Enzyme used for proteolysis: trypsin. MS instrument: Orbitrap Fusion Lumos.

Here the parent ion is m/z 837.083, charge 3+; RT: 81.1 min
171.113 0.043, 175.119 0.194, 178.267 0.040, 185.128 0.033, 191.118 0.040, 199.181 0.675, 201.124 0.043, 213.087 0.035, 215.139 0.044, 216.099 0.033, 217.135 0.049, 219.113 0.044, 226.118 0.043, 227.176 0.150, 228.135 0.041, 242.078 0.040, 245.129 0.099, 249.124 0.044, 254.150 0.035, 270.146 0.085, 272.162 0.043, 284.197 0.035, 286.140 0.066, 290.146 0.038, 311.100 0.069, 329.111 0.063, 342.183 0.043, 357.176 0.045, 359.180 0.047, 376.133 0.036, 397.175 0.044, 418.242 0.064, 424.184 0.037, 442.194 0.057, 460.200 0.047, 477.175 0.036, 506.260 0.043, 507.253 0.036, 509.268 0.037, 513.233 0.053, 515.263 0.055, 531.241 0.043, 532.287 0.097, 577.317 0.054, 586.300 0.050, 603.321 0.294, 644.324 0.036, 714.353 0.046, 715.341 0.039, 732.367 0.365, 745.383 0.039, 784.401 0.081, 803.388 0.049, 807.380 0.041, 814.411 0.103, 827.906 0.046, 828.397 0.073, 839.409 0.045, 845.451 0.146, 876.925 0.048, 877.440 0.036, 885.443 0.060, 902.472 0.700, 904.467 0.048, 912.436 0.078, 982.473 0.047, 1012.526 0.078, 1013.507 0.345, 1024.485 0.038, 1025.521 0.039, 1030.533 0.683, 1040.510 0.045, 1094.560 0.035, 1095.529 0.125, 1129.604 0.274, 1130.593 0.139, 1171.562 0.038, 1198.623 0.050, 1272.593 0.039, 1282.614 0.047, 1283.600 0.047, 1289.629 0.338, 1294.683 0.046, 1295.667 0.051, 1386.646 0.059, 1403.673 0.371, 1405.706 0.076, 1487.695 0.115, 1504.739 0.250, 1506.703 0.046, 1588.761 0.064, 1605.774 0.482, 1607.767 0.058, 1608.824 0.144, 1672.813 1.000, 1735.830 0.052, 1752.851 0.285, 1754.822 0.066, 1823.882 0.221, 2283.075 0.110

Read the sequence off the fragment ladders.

From precursor m/z 837.083 and charge 3+, the neutral mass comes to 2508.227 Da.

The y ions, taken from the C-terminus, build up from water plus a proton (19.018):
y1 175.119: +156.101 = R
y2 290.146: +115.027 = D
y3 418.242: +128.096 = K
y4 532.287: +114.045 = N
y5 603.321: +71.034 = A
y6 732.367: +129.046 = E
y7 845.451: +113.084 = L/I
y8 902.472: +57.021 = G
y9 1030.533: +128.061 = Q
y10 1129.604: +99.071 = V
y11 1289.629: +160.025 = C(+57.02)
y12 1403.673: +114.044 = N
y13 1504.739: +101.066 = T
y14 1605.774: +101.035 = T
y15 1752.851: +147.077 = F
y16 1823.882: +71.031 = A
y ion 2283.075: +459.193 = an open gap
Gap from the last y ion to MH+: 226.16 = a mass that would fit L/I + L/I

The b-ion series, read from the N-terminus, with a start of 1.007 (one proton):
b2 227.176: +226.169 = a mass that would fit L/I + L/I
b3 284.197: +57.021 = G
b ion 1607.767: +1323.570 = an open gap

The complement of y 1823.882 lies 402.16 from b 284.197: an open gap

Result: {226.169}G{402.16}AFTTNC[+57.0215]VQGLEANKDR, incomplete where a mass is shown. Leu and Ile weigh the same, so both are written L.

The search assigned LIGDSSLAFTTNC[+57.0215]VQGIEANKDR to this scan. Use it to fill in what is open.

226.169: LI, 226.168 by calculation
402.16: DSSL, 402.175 by calculation
Calculated mass 2508.228 Da; observed 2508.227 Da.

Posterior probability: 99%
Ions assigned: 175.119 -> y1+, 290.146 -> y2+, 418.242 -> y3+, 532.287 -> y4+, 603.321 -> y5+, 732.367 -> y6+, 845.451 -> y7+, 902.472 -> y8+, 1030.533 -> y9+, 1129.604 -> y10+, 1289.629 -> y11+, 1403.673 -> y12+, 1504.739 -> y13+, 1605.774 -> y14+, 803.388 -> y14++, 1752.851 -> y15+, 876.925 -> y15++, 1823.882 -> y16+, 912.436 -> y16++, 2283.075 -> y21+, 227.176 -> b2+, 284.197 -> b3+, 1607.767 -> b15+, 515.263 -> y4-NH3+, 586.300 -> y5-NH3+, 714.353 -> y6-H2O+, 715.341 -> y6-NH3+, 885.443 -> y8-NH3+, 1012.526 -> y9-H2O+, 1013.507 -> y9-NH3+, 507.253 -> y9-NH3++, 1272.593 -> y11-NH3+, 1386.646 -> y12-NH3+, 1487.695 -> y13-NH3+, 1588.761 -> y14-NH3+, 1735.830 -> y15-NH3+, 199.181 -> a2+, 171.113 -> IG internal, 185.128 -> LA internal, 191.118 -> AF-CO internal, 201.124 -> SL internal, 216.099 -> TN internal, 219.113 -> AF internal, 228.135 -> VQ internal, 249.124 -> FT internal, 254.150 -> SLA-H2O internal, 272.162 -> SLA internal, 286.140 -> IGD internal, 376.133 -> TNC[+57.0215] internal, 477.175 -> TTNC[+57.0215] internal